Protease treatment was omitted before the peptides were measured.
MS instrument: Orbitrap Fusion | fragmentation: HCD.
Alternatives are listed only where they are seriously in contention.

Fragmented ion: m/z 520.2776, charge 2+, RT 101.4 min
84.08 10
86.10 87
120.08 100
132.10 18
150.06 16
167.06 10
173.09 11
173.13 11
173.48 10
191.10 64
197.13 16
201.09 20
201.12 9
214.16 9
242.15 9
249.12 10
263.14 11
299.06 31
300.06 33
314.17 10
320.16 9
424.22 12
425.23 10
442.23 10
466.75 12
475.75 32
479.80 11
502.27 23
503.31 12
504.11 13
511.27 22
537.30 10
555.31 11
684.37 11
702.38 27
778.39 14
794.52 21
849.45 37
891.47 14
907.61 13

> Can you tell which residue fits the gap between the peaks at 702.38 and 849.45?
Taking the difference yields 147.07, in agreement with phenylalanine (F), residue mass 147.07.

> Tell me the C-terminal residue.
It is alanine (A).

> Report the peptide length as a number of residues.
9 residues in total.

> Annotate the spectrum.
191.10 [y2 +TA], 242.15 [b2 +QL], 442.23 [b4 +AE], 555.31 [b5 +I], 702.38 [b6 +F], 849.45 [b7 +F], 173.09 [y2-H2O], 320.16 [y3-H2O], 424.22 [b4-H2O], 537.30 [b5-H2O], 684.37 [b6-H2O], 214.16 [a2], 511.27 [precursor-H2O++], 201.09 [internal AE], 249.12 [internal FT], 314.17 [internal LAE], 86.10 [Imm-L/I], 120.08 [Imm-F]

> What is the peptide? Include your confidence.
QLAEIFFTA (confidence 99%)

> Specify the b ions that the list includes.
b2, b4, b5, b6 and b7.